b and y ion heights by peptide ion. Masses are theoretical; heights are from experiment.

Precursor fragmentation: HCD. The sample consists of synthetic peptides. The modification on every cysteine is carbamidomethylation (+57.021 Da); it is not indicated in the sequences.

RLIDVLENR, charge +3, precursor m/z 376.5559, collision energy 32
498.303   100 <b4>; 418.204   43 <y3>; 175.119   25 <y1>; 531.289   22 <y4>; 597.372   21 <b5>
289.162   20 <y2>; 270.192   9 <b2>; 383.277   9 <b3>; 266.148   3 <y4++>

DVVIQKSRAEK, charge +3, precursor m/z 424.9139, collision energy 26
529.819   100 <y9++>; 480.285   33 <y8++>; 215.103   15 <b2>; 147.113   7 <y1>; 423.743   7 <y7++>
846.479   5 <y7>; 590.326   4 <y5>; 718.421   4 <y6>; 314.171   3 <b3>; 563.814   2 <b10++>
579.354   2 <y10++>; 359.714   1 <y6++>

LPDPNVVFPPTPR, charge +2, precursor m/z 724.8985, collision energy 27
567.325   100 <y5>; 813.462   65 <y7>; 714.393   63 <y6>; 1123.626   55 <y10>; 562.317   43 <y10++>
668.356   39 <y12++>; 326.171   34 <b3>; 1238.653   30 <y11>; 882.472   19 <b8>; 636.335   17 <b6>
912.530   16 <y8>; 211.144   14 <b2>; 735.404   11 <b7>; 272.172   9 <y2>; 1026.573   8 <y9>
470.272   6 <y4>; 537.267   6 <b5>; 619.830   5 <y11++>; 175.119   3 <y1>; 1177.625   3 <b11>

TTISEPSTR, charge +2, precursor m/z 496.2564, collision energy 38
676.326   100 <y6>; 460.251   90 <y4>; 789.410   51 <y7>; 203.103   25 <b2>; 589.294   14 <y5>
276.167   3 <y2>; 363.199   3 <y3>; 890.458   3 <y8>; 230.629   2 <y4++>

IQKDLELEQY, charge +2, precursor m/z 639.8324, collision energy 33
182.081   100 <y1>; 727.398   66 <b6>; 242.150   53 <b2>; 485.272   46 <b4>; 310.140   39 <y2>
840.483   33 <b7>; 1037.515   31 <y8>; 969.525   27 <b8>; 598.356   21 <b5>; 364.203   8 <b6++>
420.745   8 <b7++>; 1097.584   7 <b9>; 370.245   6 <b3>; 1165.573   6 <y9>; 552.266   5 <y4>
439.182   4 <y3>

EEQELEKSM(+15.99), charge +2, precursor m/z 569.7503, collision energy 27
166.053   100 <y1>; 623.307   63 <y5>; 510.223   58 <y4>; 752.349   37 <y6>; 381.180   35 <y3>
253.085   23 <y2>; 880.408   18 <y7>; 973.447   15 <b8>; 440.708   10 <y7++>; 259.092   8 <b2>

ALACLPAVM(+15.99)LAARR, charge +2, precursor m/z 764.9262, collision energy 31
416.196   100 <b4>; 175.119   95 <y1>; 1000.572   80 <y9>; 185.128   59 <b2>; 500.790   55 <y9++>
529.280   53 <b5>; 256.166   43 <b3>; 672.866   34 <y12++>; 637.347   25 <y11++>; 557.332   18 <y10++>
729.408   18 <y13++>; 1354.733   18 <b13>; 586.378   11 <y5>; 473.294   8 <y4>; 796.439   8 <b8>
1113.656   8 <y10>; 1273.687   8 <y11>; 626.333   7 <b6>; 1198.632   6 <b12>; 402.257   5 <y3>
677.870   5 <b13++>

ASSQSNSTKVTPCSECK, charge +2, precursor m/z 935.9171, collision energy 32
780.302   100 <y6>; 881.349   46 <y7>; 307.143   29 <y2>; 990.485   27 <b10>; 856.883   26 <y15++>
980.418   25 <y8>; 1091.533   25 <b11>; 1209.560   18 <y10>; 1296.592   10 <y11>; 1497.667   10 <y13>
523.218   9 <y4>; 1108.513   9 <y9>; 1410.635   8 <y12>; 900.399   7 <y16++>; 436.186   6 <y3>
749.337   6 <y13++>

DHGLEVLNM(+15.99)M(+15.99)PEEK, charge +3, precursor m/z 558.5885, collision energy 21
651.310   100 <b6>; 455.686   48 <y7++>; 502.251   48 <y4>; 513.240   43 <b9++>; 910.365   39 <y7>
552.241   30 <b5>; 512.228   28 <y8++>; 764.394   25 <b7>; 649.286   22 <y5>; 796.322   19 <y6>
382.701   18 <b7++>; 398.664   14 <y6++>; 586.757   14 <b10++>; 276.155   10 <y2>; 439.722   10 <b8++>
147.113   9 <y1>; 326.158   7 <b6++>; 878.437   7 <b8>; 253.093   5 <b2>; 423.199   4 <b4>
325.147   3 <y5++>; 561.762   3 <y9++>; 699.805   3 <b12++>; 1023.449   3 <y8>; 251.629   2 <y4++>
1025.472   2 <b9>; 1172.507   2 <b10>; 276.624   1 <b5++>; 310.115   1 <b3>; 405.198   1 <y3>

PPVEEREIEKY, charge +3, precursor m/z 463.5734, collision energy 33
646.330   100 <y10++>; 182.081   77 <y1>; 310.176   43 <y2>; 540.272   43 <b9++>; 597.804   33 <y9++>
1095.532   31 <y8>; 604.320   28 <b10++>; 548.269   20 <y8++>; 419.209   19 <b7++>; 475.751   13 <b8++>
966.489   13 <y7>; 1194.600   13 <y9>; 423.224   11 <b4>; 195.113   9 <b2>; 483.748   8 <y7++>
837.446   8 <y6>; 439.219   7 <y3>; 294.181   5 <b3>; 1079.537   5 <b9>; 354.687   4 <b6++>
950.494   3 <b8>; 681.345   1 <y5>

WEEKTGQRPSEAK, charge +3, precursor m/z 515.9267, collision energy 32
615.826   100 <y11++>; 680.347   87 <y12++>; 218.150   75 <y2>; 664.815   41 <b11++>; 487.257   36 <y9++>
551.304   33 <y10++>; 147.113   29 <y1>; 316.129   27 <b2>; 700.334   19 <b12++>; 973.506   17 <y9>
531.277   12 <y5>; 436.733   11 <y8++>; 872.458   9 <y8>; 445.172   4 <b3>; 508.251   3 <b8++>
573.267   2 <b4>; 600.294   2 <b10++>; 674.314   2 <b5>; 1101.601   2 <y10>; 347.193   1 <y3>
434.225   1 <y4>; 815.437   1 <y7>

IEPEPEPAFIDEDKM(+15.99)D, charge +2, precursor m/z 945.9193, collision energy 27
824.856   100 <y14++>; 711.808   35 <y12++>; 1422.609   31 <y12>; 1196.514   22 <y10>; 1648.705   8 <y14>
243.134   7 <b2>; 598.761   7 <y10++>; 768.272   6 <y6>; 281.080   3 <y2>; 881.356   3 <y7>
1028.424   3 <y8>; 409.175   2 <y3>; 469.229   2 <b4>; 524.202   2 <y4>; 653.245   2 <y5>
695.325   2 <b6>; 776.330   2 <y13++>; 889.377   2 <y15++>

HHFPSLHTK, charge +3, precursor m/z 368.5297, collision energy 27
275.125   100 <b2>; 422.194   51 <b3>; 585.336   41 <y5>; 682.388   36 <y6>; 341.698   33 <y6++>
385.219   30 <y3>; 248.160   17 <y2>; 147.113   15 <y1>; 498.303   13 <y4>; 193.113   12 <y3++>
719.362   9 <b6>; 303.643   8 <b5++>; 606.278   8 <b5>; 138.066   7 <b2++>; 415.232   7 <y7++>
479.238   6 <b8++>; 211.600   5 <b3++>; 483.761   5 <y8++>; 249.655   4 <y4++>; 428.714   4 <b7++>
260.127   2 <b4++>; 360.185   1 <b6++>; 829.457   1 <y7>

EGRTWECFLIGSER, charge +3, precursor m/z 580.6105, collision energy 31
561.299   100 <y5>; 448.215   99 <y4>; 674.383   37 <y6>; 1066.441   24 <b8>; 919.373   16 <b7>
759.342   15 <b6>; 821.452   13 <y7>; 1179.525   13 <b9>; 460.190   10 <b7++>; 533.724   10 <b8++>
175.119   9 <y1>; 391.194   7 <y3>; 630.299   7 <b5>; 281.153   5 <y5++>; 981.482   4 <y8>
343.172   2 <b3>; 380.175   2 <b6++>; 590.266   2 <b9++>; 304.162   1 <y2>